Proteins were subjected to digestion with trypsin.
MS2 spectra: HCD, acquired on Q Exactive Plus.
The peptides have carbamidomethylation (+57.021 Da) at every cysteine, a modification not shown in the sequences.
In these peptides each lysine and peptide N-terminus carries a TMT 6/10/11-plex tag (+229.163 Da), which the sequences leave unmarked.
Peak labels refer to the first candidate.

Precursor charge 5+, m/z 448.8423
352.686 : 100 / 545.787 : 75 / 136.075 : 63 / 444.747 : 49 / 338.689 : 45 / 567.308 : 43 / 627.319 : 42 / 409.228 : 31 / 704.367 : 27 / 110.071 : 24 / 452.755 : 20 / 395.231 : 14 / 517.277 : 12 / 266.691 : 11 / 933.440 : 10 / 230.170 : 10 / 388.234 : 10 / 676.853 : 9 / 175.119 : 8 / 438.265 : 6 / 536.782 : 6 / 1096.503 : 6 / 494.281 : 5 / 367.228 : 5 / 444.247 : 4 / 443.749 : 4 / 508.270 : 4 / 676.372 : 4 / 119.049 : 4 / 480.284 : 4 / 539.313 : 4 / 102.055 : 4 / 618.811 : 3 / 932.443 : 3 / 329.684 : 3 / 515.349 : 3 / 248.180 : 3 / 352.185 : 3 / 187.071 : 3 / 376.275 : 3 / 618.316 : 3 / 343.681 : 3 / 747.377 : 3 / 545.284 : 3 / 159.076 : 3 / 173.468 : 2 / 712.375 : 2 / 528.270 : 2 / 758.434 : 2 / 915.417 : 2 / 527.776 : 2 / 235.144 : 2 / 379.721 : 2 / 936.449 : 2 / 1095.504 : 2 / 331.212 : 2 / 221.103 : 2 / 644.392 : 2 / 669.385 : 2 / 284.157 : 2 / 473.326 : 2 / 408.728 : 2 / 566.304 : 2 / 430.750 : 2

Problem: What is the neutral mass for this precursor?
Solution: That works out to 2239.175 Da: (m/z − 1.00728) × 5.

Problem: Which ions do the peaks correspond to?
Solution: 175.119 (y1), 266.691 (y2 2+), 331.212 (y3 2+), 388.234 (y4 2+), 452.755 (y5 2+), 517.277 (y6 2+), 545.787 (y7 2+), 627.319 (y8 2+), 676.853 (y9 2+), 712.375 (y10 2+), 367.228 (b1), 438.265 (b2), 567.308 (b3), 284.157 (b3 2+), 704.367 (b4), 352.686 (b4 2+), 409.228 (b5 2+), 444.747 (b6 2+), 494.281 (b7 2+), 515.349 (y2-NH3), 644.392 (y3-NH3), 758.434 (y4-NH3), 379.721 (y4-NH3 2+), 443.749 (y5-H2O 2+), 508.270 (y6-H2O 2+), 536.782 (y7-H2O 2+), 618.316 (y8-H2O 2+), 618.811 (y8-NH3 2+), 343.681 (b4-H2O 2+), 539.313 (a3), 676.372 (a4), 159.076 (int GE-CO), 187.071 (int GE), 102.055 (imm. E), 110.071 (imm. H), 136.075 (imm. Y), 230.170 (whole tag), 444.247 (y5-H2O 2+ 13C)

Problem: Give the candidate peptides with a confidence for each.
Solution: HAEHIAVYGEENEKR (near certain, 99%)